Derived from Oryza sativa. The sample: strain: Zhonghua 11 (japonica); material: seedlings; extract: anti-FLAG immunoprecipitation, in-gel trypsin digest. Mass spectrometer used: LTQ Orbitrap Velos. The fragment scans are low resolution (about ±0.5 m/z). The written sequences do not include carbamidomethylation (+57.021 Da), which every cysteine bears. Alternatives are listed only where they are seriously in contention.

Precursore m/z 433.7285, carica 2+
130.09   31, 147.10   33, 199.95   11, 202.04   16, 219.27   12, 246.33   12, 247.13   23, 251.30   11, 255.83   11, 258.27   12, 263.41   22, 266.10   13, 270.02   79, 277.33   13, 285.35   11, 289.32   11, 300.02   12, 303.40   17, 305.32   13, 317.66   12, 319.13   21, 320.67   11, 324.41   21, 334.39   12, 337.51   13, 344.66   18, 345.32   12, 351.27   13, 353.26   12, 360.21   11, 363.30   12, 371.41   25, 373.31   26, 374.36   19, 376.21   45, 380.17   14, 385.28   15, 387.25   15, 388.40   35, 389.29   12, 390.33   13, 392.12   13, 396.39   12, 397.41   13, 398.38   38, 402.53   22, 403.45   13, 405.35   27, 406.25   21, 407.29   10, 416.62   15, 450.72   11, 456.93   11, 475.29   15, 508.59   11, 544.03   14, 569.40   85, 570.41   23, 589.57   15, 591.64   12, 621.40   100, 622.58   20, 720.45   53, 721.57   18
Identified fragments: 147.10 y1 +K; 246.33 y2 +V; 303.40 y3 +G; 305.32 b2 +[+42.0106]-FD; 621.40 b5 +KMG; 720.45 b6 +V; 277.33 a2; 405.35 a3; 622.58 b5 M+1; 721.57 b6 M+1
Proposed sequence: [+42.0106]-FDKMGVK
Estimated confidence: 0.75
Also possible: FDK[+42.0106]MGVK 0.10
The fragments leave the site open.
Precursor neutral mass: 865.442 Da